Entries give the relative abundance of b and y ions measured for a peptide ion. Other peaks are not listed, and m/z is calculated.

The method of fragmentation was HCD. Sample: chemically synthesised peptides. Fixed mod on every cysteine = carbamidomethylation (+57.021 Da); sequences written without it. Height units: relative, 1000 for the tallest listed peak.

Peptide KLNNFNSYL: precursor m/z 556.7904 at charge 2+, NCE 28
132.102 / 531 y1
242.186 / 31 b2
295.165 / 312 y2
356.229 / 47 b3
366.195 / 47 b6^2+
382.197 / 16 y3
409.711 / 312 b7^2+
470.272 / 78 b4
617.341 / 141 b5
731.383 / 234 b6
818.416 / 1000 b7
981.479 / 469 b8

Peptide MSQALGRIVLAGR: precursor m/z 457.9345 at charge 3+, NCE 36
175.119 / 180 y1
219.080 / 60 b2
232.140 / 40 y2
303.178 / 110 y3
347.138 / 10 b3
392.761 / 20 y7^2+
416.262 / 180 y4
421.272 / 180 y8^2+
477.814 / 260 y9^2+
513.333 / 530 y10^2+
515.330 / 150 y5
577.362 / 430 y11^2+
620.878 / 1000 y12^2+
628.414 / 160 y6

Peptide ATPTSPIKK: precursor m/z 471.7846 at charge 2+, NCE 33
147.113 / 370 y1
173.092 / 230 b2
275.208 / 150 y2
385.742 / 1000 y7^2+
436.266 / 80 y8^2+
485.345 / 150 y4
572.377 / 250 y5
673.424 / 300 y6
770.477 / 730 y7

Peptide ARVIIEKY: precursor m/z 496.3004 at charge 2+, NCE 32
182.081 / 670 y1
228.146 / 40 b2
310.176 / 310 y2
327.214 / 40 b3
405.763 / 20 b7^2+
439.219 / 30 y3
440.298 / 260 b4
552.303 / 40 y4
553.382 / 550 b5
665.387 / 10 y5
682.425 / 1000 b6
810.520 / 180 b7

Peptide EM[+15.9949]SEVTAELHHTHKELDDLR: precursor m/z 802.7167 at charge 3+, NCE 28
175.119 / 40 y1
277.085 / 100 b2
288.203 / 670 y2
364.117 / 40 b3
403.230 / 40 y3
493.160 / 40 b4
631.341 / 30 y5
632.326 / 130 y10^2+
700.855 / 130 y11^2+
757.397 / 130 y12^2+
821.918 / 180 y13^2+
857.437 / 330 y14^2+
907.961 / 1000 y15^2+
957.495 / 450 y16^2+
1022.016 / 200 y17^2+
1025.537 / 40 y8
1059.974 / 190 b18^2+
1065.532 / 630 y18^2+
1126.585 / 40 y9
1263.644 / 30 y10

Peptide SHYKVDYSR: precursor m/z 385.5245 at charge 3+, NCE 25
175.119 / 130 y1
213.111 / 29 y3^2+
225.098 / 899 b2
258.632 / 43 b4^2+
262.151 / 246 y2
270.624 / 14 y4^2+
308.166 / 145 b5^2+
320.158 / 43 y5^2+
365.680 / 232 b6^2+
384.206 / 261 y6^2+
388.162 / 232 b3
425.214 / 841 y3
447.211 / 14 b7^2+
465.738 / 841 y7^2+
516.257 / 116 b4
534.267 / 145 y8^2+
540.241 / 1000 y4
615.325 / 43 b5
639.310 / 667 y5
730.352 / 14 b6
767.405 / 58 y6

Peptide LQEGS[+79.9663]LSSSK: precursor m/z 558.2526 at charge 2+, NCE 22
147.113 / 40 y1
234.145 / 40 y2
242.150 / 900 b2
371.193 / 220 b3
501.711 / 230 y9^2+
688.291 / 70 y6
745.313 / 350 y7
874.355 / 1000 y8

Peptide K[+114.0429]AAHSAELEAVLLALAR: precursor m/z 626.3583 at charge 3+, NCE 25
175.119 / 50 y1
246.156 / 60 y2
328.726 / 30 y6^2+
359.240 / 170 y3
405.199 / 50 b7^2+
430.277 / 520 y4
461.741 / 130 b8^2+
522.278 / 20 b4
526.262 / 390 b9^2+
543.361 / 610 y5
561.781 / 1000 b10^2+
611.315 / 800 b11^2+
656.445 / 570 y6
667.857 / 450 b12^2+
724.399 / 210 b13^2+
755.514 / 220 y7
759.917 / 120 b14^2+
809.390 / 70 b7
826.551 / 180 y8
922.474 / 50 b8
955.594 / 90 y9
1051.517 / 70 b9
1122.554 / 110 b10
1221.622 / 70 b11

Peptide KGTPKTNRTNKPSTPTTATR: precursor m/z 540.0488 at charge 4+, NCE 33
175.119 / 87 y1
186.124 / 43 b2
287.171 / 65 b3
323.680 / 957 y6^2+
347.204 / 130 y3
374.203 / 65 y7^2+
409.570 / 43 b11^3+
441.921 / 65 b12^3+
442.259 / 87 b8^2+
448.251 / 435 y4
466.246 / 87 y9^2+
470.932 / 22 b13^3+
504.614 / 217 b14^3+
549.299 / 413 y5
549.804 / 87 b10^2+
570.648 / 43 b16^3+
604.331 / 87 b17^3+
613.852 / 217 b11^2+
624.341 / 304 y17^3+
646.352 / 1000 y6
658.024 / 65 y18^3+
677.031 / 391 y19^3+
705.894 / 65 b13^2+
747.400 / 304 y7
756.418 / 326 b14^2+
823.434 / 43 y15^2+
834.432 / 65 y8
931.484 / 43 y9

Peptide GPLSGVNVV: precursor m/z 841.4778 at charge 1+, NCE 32
155.081 / 544 b2
217.155 / 101 y2
268.166 / 583 b3
331.198 / 203 y3
355.198 / 696 b4
412.219 / 810 b5
511.287 / 1000 b6
574.320 / 76 y6
625.330 / 506 b7
724.399 / 874 b8

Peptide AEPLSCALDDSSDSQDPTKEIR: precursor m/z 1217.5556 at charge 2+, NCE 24
175.119 / 90 y1
288.203 / 100 y2
298.140 / 50 b3
417.246 / 60 y3
729.324 / 40 b7
743.441 / 560 y6
842.408 / 80 b8
858.468 / 90 y7
957.435 / 210 b9
968.931 / 60 y17^2+
1012.447 / 150 y18^2+
1072.462 / 130 b10
1073.559 / 300 y9
1117.516 / 1000 y20^2+
1275.618 / 60 y11
1361.553 / 160 b13
1362.650 / 210 y12
1477.677 / 180 y13
1576.643 / 50 b15
1592.703 / 70 y14
1691.670 / 220 b16
1705.787 / 70 y15
1776.825 / 50 y16

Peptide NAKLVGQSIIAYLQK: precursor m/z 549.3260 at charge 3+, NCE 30
147.113 / 50 y1
186.087 / 40 b2
275.171 / 100 y2
314.182 / 40 b3
356.211 / 40 b7^2+
368.224 / 70 y6^2+
388.255 / 120 y3
399.727 / 60 b8^2+
427.266 / 50 b4
526.335 / 140 b5
551.319 / 270 y4
583.356 / 80 b6
622.356 / 610 y5
711.415 / 130 b7
735.440 / 1000 y6
798.447 / 370 b8
848.524 / 110 y7
911.531 / 170 b9
935.556 / 120 y8

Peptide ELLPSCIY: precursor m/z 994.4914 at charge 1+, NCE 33
243.134 / 410 b2
295.165 / 80 y2
356.218 / 90 b3
455.196 / 190 y3
542.228 / 50 y4
639.281 / 1000 y5
700.333 / 130 b6
752.365 / 170 y6